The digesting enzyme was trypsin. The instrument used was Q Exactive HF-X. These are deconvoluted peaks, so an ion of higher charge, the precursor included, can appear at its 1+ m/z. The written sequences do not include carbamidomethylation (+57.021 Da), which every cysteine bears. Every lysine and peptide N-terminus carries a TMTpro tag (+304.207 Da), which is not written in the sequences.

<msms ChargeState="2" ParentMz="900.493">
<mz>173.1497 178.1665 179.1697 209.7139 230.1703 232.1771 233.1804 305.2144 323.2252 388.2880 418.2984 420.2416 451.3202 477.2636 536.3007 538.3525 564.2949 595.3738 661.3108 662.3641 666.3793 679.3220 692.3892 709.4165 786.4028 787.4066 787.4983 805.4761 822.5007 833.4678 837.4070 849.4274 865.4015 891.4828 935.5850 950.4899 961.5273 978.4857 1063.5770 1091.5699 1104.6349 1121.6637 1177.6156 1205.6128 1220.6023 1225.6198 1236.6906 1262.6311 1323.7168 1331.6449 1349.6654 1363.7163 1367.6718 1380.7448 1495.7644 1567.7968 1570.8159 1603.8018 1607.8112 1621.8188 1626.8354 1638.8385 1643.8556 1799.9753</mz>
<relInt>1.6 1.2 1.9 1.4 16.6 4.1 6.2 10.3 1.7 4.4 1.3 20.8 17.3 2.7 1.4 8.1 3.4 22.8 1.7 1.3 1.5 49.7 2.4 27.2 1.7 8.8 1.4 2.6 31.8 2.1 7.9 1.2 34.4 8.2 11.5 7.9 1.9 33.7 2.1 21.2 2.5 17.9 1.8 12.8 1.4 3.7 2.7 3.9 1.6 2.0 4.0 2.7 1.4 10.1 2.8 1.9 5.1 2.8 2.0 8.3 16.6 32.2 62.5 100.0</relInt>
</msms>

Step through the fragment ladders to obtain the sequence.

Precursor m/z 900.493 at 2+ works out to 1798.971 Da neutral mass.

The y ladder begins at 19.018 (water plus a proton) and is read from the C-terminus:
y1 451.3202: +432.3024 = K(+304.21)
y2 538.3525: +87.0323 = S
y3 595.3738: +57.0213 = G
y4 709.4165: +114.0427 = N
y5 822.5007: +113.0842 = L/I
y6 935.5850: +113.0843 = L/I
y7 1121.6637: +186.0787 = W
y8 1236.6906: +115.0269 = D
y9 1323.7168: +87.0262 = S
y10 1380.7448: +57.0280 = G
From the last y ion to the intact peptide (MH+): 419.23 = D with the terminal +304.21

b ladder (N-terminus first), start = proton (1.007):
b1 420.2416: +419.2343 = D with the terminal +304.21
b2 477.2636: +57.0220 = G
b3 564.2949: +87.0313 = S
b4 679.3220: +115.0271 = D
b5 865.4015: +186.0795 = W
b6 978.4857: +113.0842 = L/I
b7 1091.5699: +113.0842 = L/I
b8 1205.6128: +114.0429 = N
b9 1262.6311: +57.0183 = G
b10 1349.6654: +87.0343 = S
Between the last b ion and the whole peptide (MH+ - H2O): 432.30 = K(+304.21)

The peptide in the match is DGSDWILNGSK, at 1798.971 Da by calculation. Telling L from I takes more than these masses.

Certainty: near certain, 99%
Peak identities: y1 = 451.3202, y2 = 538.3525, y3 = 595.3738, y4 = 709.4165, y5 = 822.5007, y6 = 935.5850, y7 = 1121.6637, y8 = 1236.6906, y9 = 1323.7168, y9(2+) = 662.3641, y10 = 1380.7448, b1 = 420.2416, b2 = 477.2636, b3 = 564.2949, b4 = 679.3220, b5 = 865.4015, b6 = 978.4857, b7 = 1091.5699, b8 = 1205.6128, b9 = 1262.6311, b10 = 1349.6654, y4-NH3 = 692.3892, y5-NH3 = 805.4761, y7-NH3 = 1104.6349, y10-NH3 = 1363.7163, b4-H2O = 661.3108, b10-H2O = 1331.6449, a3 = 536.3007, a5 = 837.4070, a6 = 950.4899, a7 = 1063.5770, a8 = 1177.6156, precursor-H2O(2+) = 891.4828, precursor = 1799.9753, tag ion = 305.2144